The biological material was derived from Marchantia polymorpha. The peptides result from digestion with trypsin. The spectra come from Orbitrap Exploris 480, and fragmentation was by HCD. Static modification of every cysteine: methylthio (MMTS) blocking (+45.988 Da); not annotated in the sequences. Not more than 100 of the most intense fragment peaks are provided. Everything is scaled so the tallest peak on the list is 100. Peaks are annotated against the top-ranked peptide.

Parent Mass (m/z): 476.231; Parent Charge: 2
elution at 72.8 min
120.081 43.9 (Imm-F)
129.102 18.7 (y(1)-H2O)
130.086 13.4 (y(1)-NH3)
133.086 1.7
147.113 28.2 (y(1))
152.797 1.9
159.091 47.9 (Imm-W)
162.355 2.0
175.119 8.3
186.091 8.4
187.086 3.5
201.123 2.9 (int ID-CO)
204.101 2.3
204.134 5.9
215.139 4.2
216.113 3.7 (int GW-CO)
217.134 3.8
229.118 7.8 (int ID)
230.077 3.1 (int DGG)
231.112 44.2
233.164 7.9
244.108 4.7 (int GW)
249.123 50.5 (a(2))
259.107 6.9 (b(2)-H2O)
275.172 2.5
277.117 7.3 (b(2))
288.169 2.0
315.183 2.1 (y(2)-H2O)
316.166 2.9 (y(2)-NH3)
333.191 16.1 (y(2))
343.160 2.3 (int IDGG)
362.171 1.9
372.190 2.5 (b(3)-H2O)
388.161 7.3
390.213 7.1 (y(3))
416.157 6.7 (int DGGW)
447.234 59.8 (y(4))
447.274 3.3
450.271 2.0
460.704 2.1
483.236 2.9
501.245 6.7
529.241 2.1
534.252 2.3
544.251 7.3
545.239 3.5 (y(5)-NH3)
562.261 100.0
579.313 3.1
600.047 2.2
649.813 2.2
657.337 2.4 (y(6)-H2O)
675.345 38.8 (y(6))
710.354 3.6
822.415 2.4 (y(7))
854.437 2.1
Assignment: EFIDGGWK
Posterior probability: 99%
Close rivals: -
PTMs: none
Elemental formula: C45H62N10O13
Calculated monoisotopic mass: 950.4498 Da
Matched intensity: 61%
Cleavages seen: 6 of 7
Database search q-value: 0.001
Neutral mass: 950.447 Da
Peptide ends: one end was not made by the enzyme
Residues the ladder does not order: I3-D4